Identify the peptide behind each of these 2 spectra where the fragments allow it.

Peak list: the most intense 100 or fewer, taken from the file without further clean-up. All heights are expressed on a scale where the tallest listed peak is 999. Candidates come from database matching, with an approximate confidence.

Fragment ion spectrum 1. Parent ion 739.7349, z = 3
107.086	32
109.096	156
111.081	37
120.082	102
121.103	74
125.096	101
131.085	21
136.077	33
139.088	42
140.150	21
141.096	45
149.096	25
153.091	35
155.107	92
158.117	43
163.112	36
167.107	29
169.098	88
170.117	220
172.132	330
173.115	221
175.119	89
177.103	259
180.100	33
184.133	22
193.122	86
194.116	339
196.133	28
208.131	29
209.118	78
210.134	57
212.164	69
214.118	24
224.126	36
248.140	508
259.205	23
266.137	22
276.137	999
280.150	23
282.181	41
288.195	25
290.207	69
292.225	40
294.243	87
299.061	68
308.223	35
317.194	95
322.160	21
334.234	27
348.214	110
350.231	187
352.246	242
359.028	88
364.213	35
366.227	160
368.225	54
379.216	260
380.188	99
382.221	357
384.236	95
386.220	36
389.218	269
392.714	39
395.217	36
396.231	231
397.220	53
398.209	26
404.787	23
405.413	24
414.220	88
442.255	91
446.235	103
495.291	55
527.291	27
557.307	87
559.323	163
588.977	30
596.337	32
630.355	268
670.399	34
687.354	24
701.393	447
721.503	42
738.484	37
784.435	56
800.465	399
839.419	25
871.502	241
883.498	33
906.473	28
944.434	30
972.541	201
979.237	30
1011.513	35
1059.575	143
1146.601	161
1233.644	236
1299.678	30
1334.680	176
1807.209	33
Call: no peptide assigned

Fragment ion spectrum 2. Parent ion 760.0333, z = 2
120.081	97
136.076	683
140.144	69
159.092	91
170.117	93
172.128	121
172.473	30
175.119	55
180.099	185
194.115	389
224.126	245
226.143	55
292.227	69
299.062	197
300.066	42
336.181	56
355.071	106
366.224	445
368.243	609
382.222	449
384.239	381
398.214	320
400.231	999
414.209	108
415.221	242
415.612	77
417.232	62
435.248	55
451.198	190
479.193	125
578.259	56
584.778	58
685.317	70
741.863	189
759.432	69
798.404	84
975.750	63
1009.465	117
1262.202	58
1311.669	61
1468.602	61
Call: unknown

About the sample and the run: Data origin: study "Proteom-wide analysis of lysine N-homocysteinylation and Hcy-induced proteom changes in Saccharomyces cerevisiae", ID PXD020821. Protein cleavage by trypsin. The instrument was Q Exactive.